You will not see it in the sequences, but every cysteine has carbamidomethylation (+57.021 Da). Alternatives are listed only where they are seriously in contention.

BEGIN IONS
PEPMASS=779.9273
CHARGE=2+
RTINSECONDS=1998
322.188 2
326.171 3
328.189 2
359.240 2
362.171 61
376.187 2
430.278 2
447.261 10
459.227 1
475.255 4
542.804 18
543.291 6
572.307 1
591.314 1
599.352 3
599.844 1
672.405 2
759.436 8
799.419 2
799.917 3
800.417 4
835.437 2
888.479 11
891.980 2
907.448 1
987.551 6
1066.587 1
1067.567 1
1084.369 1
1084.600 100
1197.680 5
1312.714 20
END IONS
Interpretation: FVDLPVESELAIAR (99%)
Modifications: none | Share of listed intensity explained: 92% | Bonds covered: 9 of 13 | Protein match: PilZ domain-containing protein (MXAN_5707, Q1D0H8) | Protein positions: 111-124 | Species: Myxococcus xanthus
Peak assignments:
326.171 internal DLP
328.189 internal VDL
359.240 y3
362.171 b3
430.278 y4
447.261 a4
475.255 b4
542.804 y10(2+)
572.307 b5
599.352 y11(2+)
672.405 y6
759.436 y7
800.417 b7
888.479 y8
987.551 y9
1066.587 y10-H2O
1067.567 y10-NH3
1084.600 y10
1197.680 y11
1312.714 y12

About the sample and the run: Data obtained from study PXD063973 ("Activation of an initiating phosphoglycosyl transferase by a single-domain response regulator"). The sample was sourced from Myxococcus xanthus DK 1622. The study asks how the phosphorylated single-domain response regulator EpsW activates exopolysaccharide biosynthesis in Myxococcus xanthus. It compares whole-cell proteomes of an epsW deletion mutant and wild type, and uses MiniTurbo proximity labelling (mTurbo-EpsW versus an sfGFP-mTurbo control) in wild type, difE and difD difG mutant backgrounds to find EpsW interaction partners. Sample conditions: strain: DK1622 background; material: cells. Protease used: trypsin. Note that the data were acquired on Orbitrap Exploris 480 with HCD fragmentation.